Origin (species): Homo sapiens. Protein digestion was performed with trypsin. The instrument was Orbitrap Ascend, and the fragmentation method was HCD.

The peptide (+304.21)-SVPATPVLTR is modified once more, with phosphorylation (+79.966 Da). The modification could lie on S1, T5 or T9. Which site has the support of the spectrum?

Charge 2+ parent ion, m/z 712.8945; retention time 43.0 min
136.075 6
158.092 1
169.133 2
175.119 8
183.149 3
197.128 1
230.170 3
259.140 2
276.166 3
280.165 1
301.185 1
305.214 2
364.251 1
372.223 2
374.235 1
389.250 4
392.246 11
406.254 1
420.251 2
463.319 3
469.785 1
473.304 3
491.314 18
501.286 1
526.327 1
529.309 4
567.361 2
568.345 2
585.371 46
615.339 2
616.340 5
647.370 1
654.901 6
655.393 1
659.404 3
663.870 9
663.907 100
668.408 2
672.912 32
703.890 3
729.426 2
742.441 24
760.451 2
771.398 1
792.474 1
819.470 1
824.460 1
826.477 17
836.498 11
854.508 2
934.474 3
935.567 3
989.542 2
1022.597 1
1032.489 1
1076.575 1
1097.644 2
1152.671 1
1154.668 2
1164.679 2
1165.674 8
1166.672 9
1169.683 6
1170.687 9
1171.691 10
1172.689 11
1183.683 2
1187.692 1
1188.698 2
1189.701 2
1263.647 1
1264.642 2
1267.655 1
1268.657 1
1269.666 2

The modification is on T5: (+304.21)-SVPAT(+79.97)PVLTR. The signal assigned to b1 at 392.246, b2 at 491.314 and y8 at 934.474 is compatible with T5 and not with S1. T5 accounts for y2 at 276.166, y3 at 389.250 and y5 at 585.371, which T9 cannot do.

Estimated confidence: secure, 99%
Fragment ions: 175.119 y1; 276.166 y2; 389.250 y3; 585.371 y5; 934.474 y8; 392.246 b1; 491.314 b2; 659.404 b4; 158.092 y1-NH3; 259.140 y2-NH3; 372.223 y3-NH3; 567.361 y5-H2O; 568.345 y5-NH3; 668.408 y6-H3PO4; 836.498 y8-H3PO4; 935.567 y9-H3PO4; 473.304 b2-H2O; 742.441 b5-H3PO4; 364.251 a1; 463.319 a2; 663.907 p-H3PO4++; 703.890 p-H2O++; 169.133 int. VP-CO; 197.128 int. VP; 305.214 intact tag